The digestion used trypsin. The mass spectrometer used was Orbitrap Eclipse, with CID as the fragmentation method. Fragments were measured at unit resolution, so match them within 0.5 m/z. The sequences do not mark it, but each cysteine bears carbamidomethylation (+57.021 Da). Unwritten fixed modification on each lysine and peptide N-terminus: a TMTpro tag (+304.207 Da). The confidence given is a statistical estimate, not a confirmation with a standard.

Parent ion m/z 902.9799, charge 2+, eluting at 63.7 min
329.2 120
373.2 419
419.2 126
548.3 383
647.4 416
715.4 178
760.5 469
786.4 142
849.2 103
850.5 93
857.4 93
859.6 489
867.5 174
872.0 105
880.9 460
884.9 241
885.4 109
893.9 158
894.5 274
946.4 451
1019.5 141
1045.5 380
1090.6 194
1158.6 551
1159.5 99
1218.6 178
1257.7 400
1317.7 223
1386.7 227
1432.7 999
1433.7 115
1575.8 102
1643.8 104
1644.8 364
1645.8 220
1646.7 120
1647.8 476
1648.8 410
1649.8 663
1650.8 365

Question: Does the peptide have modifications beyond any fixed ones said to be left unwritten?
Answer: No, there is none to report.

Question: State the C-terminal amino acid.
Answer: That is arginine (R).

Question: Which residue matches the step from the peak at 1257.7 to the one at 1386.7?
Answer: The residue matching the gap of 129.0 is glutamate (E), residue mass 129.0.

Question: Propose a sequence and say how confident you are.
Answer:
* NEVLVCAGAVDTPR [99%]

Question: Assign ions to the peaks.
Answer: 373.2 (y3); 419.2 (b1); 548.3 (b2); 647.4 (b3); 715.4 (y7); 760.5 (b4); 786.4 (y8); 859.6 (b5); 893.9 (precursor-H2O^2+); 946.4 (y9); 1019.5 (b6); 1045.5 (y10); 1090.6 (b7); 1158.6 (y11); 1159.5 (y11 isotope); 1218.6 (b9); 1257.7 (y12); 1317.7 (b10); 1386.7 (y13); 1432.7 (b11); 1433.7 (b11 isotope)